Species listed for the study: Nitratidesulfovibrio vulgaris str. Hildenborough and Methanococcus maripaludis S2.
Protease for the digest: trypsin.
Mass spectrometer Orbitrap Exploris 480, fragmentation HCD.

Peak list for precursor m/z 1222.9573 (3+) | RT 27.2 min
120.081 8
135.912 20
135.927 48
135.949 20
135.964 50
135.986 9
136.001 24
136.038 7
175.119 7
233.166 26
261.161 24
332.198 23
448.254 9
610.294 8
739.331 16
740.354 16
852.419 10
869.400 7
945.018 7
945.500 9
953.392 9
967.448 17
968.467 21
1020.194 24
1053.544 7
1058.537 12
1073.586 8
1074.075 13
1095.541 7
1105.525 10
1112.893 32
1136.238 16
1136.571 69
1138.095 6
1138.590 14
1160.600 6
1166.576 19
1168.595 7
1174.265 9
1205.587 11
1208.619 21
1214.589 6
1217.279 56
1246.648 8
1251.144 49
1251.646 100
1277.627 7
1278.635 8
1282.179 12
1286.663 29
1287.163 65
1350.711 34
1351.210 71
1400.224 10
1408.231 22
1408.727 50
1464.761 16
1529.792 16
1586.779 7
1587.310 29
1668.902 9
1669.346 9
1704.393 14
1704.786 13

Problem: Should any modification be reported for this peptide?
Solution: Modifications to report: none.

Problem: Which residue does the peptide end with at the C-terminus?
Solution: Arginine (R)

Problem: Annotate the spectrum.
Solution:
- y(1), 175.12
- y(4), 448.25
- y(6), 740.35
- y(7), 869.40
- y(8), 968.47
- y(9), 1105.53
- y(11), 1277.63
- y(19)^2, 1073.59
- y(20)^2, 1138.10
- y(22)^2, 1251.14
- y(23)^2, 1286.66
- y(24)^2, 1350.71
- y(25)^2, 1408.23
- y(26)^2, 1464.76
- y(28)^2, 1586.78
- y(30)^3, 1136.24
- b(2), 261.16
- b(3), 332.20
- b(5), 610.29
- b(6), 739.33
- b(7), 852.42
- b(8), 967.45
- b(9), 1095.54
- b(10), 1166.58
- a(2), 233.17
- a(10), 1138.59
- precursor-17^3, 1217.28
- F immonium, 120.08
- y(22)^2 isotope, 1251.65
- y(11) isotope, 1278.64
- y(23)^2 isotope, 1287.16
- y(24)^2 isotope, 1351.21
- y(25)^2 isotope, 1408.73

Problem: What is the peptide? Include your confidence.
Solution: FIAYDEIDKAPEEKERGITIATAHVEYETATR, probability 99%